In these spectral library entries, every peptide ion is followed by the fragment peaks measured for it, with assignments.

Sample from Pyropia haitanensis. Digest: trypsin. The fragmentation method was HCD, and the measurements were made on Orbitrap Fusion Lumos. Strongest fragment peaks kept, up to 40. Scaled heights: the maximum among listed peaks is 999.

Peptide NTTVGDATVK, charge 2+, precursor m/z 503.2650
129.066 58
129.102 49 y1-H2O
130.086 57 y1-NH3
143.081 166
147.113 126 y1
149.045 52
171.077 188
173.129 83
185.092 47
188.103 391 a2
198.088 76 b2-H2O
216.098 359 b2
246.182 115 y2
272.126 56 VGD internal
281.125 103
282.111 54
299.062 114
299.136 216 b3-H2O
327.132 80
345.142 48 GDAT internal
347.230 118 y3
398.205 72 b4-H2O
415.038 51
418.267 204 y4
426.199 161
428.232 83
444.212 84
471.749 111
485.254 49
494.258 62 parent-H2O++
509.237 57
525.262 47
527.245 65
533.294 83 y5
572.302 49 y6-H2O
590.315 999 y6
689.383 705 y7
772.419 76 y8-H2O
790.430 799 y8
901.462 108
Probability: 0.99

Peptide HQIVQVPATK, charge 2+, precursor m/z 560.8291
110.070 414 H immonium
129.101 166 y1-H2O
130.086 82 y1-NH3
143.117 113
147.111 211 y1
155.092 184
158.112 73
169.098 66 PA internal
178.213 270
226.153 141
244.164 999
248.110 100 b2-H2O
248.161 244 y2
249.101 193 b2-NH3
249.157 134 y5-H2O++
266.124 491 b2
270.147 92
303.179 167
341.218 127 QIV internal
345.213 143
361.200 165 b3-H2O
379.207 145 b3
416.248 833 y4
417.245 107
422.689 164
432.258 84
478.271 143 b4
483.293 160 y9-H2O++
511.133 90
516.332 95
525.272 151
543.280 641
606.332 281 b5
705.401 422 b6
742.445 215 y7
747.317 136
819.331 244
855.530 467 y8
983.600 112 y9
Probability: 0.99

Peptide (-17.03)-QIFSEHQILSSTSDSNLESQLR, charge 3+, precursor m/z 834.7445
171.076 101
175.119 179 y1
178.206 110
178.244 196
258.108 69
288.204 99 y2
469.746 94
503.297 547 y4
567.299 70
632.341 822 y5
725.332 191 b6
742.358 171
745.426 432 y6
789.463 93
825.402 91
853.389 791 b7
855.405 122
859.469 258 y7
929.478 92 y8-NH3
938.468 78
946.500 431 y8
966.474 999 b8
1044.534 85
1061.530 330 y9
1079.560 581 b9
1130.531 70
1131.528 139 y10-NH3
1148.567 636 y10
1150.558 113
1166.585 187 b10
1217.600 155
1235.651 96
1236.602 115 b11-NH3
1249.624 101 y11
1314.640 96
1319.621 70 y12-NH3
1336.649 146 y12
1337.682 89
1406.644 72 y13-NH3
1423.693 134 y13
Probability: 0.99

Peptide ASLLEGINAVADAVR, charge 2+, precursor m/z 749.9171
173.128 41
175.118 139 y1
178.227 355
199.180 66 LL-CO internal
201.122 60
227.175 87 LL internal
243.134 76 LE internal
254.150 609 b3-H2O
272.162 184 b3
300.155 83 LEG internal
345.226 195 y3
356.191 44 GINA internal
357.254 57
383.190 60
385.245 109 b4
401.211 46
440.216 49
460.253 65 y4
496.274 54 b5-H2O
531.292 192 y5
550.287 76
571.304 80 b6
603.342 47
630.359 157 y6
631.352 69
701.395 180 y7
798.416 63 y8-NH3
815.443 656 y8
928.528 186 y9
946.519 44
985.549 999 y10
1003.557 97
1019.017 81
1096.593 99 y11-H2O
1097.556 90 y11-NH3
1114.590 813 y11
1118.606 102
1227.656 236 y12
1229.653 54
1274.665 75
Probability: 0.99